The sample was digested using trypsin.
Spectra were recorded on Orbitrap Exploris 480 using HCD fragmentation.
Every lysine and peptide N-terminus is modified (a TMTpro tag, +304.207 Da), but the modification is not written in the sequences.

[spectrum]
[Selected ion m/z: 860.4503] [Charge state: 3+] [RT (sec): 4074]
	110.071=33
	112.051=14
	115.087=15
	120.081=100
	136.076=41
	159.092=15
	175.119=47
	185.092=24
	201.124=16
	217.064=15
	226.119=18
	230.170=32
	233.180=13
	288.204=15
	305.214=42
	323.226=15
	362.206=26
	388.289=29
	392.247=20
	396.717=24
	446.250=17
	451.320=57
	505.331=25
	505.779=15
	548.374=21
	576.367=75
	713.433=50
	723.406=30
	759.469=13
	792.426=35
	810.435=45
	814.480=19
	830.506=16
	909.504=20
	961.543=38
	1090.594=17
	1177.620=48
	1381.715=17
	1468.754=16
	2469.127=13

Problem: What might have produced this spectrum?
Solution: {"SLAM[Oxidation]SVTTSGFSEFTPQSILR": "secure"}

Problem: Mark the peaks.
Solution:
mz,ion
175.119,y1
288.204,y2
713.433,y6
814.480,y7
961.543,y8
1090.594,y9
1177.620,y10
1381.715,y12
1468.754,y13
392.247,b1
505.331,b2
576.367,b3
723.406,b4
810.435,b5
909.504,b6
792.426,b5-18
548.374,a3
201.124,VT internal
226.119,PQ internal
120.081,F immonium
305.214,intact tag

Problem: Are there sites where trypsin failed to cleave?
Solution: No missed sites.

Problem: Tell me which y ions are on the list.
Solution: y1, y2, y6, y7, y8, y9, y10, y12 and y13.

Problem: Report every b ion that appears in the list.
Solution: b1, b2, b3, b4, b5 and b6.